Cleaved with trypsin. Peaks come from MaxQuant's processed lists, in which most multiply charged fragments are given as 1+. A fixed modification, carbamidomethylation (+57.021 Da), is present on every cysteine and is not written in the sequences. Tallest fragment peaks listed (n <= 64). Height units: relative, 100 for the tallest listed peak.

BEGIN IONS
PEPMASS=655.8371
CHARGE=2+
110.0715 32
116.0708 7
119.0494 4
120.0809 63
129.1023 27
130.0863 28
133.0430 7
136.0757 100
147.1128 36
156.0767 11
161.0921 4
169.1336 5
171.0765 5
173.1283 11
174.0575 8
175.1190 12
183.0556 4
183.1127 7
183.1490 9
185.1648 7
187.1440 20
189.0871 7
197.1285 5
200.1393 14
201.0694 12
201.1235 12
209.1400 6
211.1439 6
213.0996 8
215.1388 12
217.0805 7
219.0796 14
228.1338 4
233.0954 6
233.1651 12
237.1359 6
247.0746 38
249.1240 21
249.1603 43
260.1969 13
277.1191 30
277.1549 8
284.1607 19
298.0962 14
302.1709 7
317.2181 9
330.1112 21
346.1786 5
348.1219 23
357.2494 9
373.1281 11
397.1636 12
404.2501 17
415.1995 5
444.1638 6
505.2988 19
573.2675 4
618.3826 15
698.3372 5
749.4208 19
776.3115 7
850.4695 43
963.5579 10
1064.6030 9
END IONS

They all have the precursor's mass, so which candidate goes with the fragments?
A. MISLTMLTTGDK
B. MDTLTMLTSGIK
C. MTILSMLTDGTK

B - MDTLTMLTSGIK.

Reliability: firm, 99%
Assigned peaks:
147.1128,y1
260.1969,y2
317.2181,y3
404.2501,y4
505.2988,y5
618.3826,y6
749.4208,y7
850.4695,y8
963.5579,y9
1064.6030,y10
247.0746,b2
348.1219,b3
129.1023,y1-H2O
130.0863,y1-NH3
330.1112,b3-H2O
219.0796,a2
284.1607,internal LTS-H2O
302.1709,internal LTS
346.1786,internal LTM